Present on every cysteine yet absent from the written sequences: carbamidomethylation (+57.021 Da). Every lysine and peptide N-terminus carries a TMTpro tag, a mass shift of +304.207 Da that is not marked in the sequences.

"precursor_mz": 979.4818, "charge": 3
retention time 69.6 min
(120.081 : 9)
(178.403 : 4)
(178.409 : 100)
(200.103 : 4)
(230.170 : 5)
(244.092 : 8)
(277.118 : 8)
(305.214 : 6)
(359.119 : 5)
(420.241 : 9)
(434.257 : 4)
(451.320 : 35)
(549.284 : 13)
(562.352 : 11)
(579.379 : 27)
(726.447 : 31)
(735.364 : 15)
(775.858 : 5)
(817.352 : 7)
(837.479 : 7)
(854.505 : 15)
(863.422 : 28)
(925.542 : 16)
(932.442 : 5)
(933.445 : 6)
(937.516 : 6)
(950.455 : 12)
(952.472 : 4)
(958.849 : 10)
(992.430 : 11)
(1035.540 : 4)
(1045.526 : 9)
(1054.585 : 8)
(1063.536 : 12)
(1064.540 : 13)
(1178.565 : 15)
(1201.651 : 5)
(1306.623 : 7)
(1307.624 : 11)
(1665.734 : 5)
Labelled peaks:
451.32	y1
579.38	y2
726.45	y3
854.51	y4
925.54	y5
1054.59	y6
1201.65	y7
420.24	b1
549.28	b2
735.36	b3
863.42	b4
950.46	b5
1063.54	b6
1178.57	b7
1306.62	b8
562.35	y2-NH3
837.48	y4-NH3
932.44	b5-H2O
1045.53	b6-H2O
1035.54	a6
200.10	internal-AQ
244.09	internal-DQ
277.12	internal-FE
359.12	internal-NED
120.08	Imm-F
305.21	whole tag
933.45	b5-H2O M+1
1064.54	b6 M+1
1307.62	b8 M+1
Likeliest peptide: DEWQSLDQNEDAFEAQFQK
P(correct): 0.99
Explained intensity: 69%; Bond coverage: 15 of 18; Protein match: Mitotic checkpoint serine/threonine-protein kinase BUB1 (BUB1, O43683); Measured neutral mass: 2935.424 Da; Residues the ladder does not order: N9-A12

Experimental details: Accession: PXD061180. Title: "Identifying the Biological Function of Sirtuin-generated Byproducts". The specimen is from Homo sapiens. The sample: strain: HCT116; material: cell lysate; extract: soluble fraction after 48-58 °C heat gradient; multiplexed treatments: water control, O-acetyl-ADP-ribose, ADP-ribose, nicotinamide, NAD, AMP (1 mM each). Protein cleavage by trypsin. MS instrument: Orbitrap Fusion Lumos | fragmentation: HCD.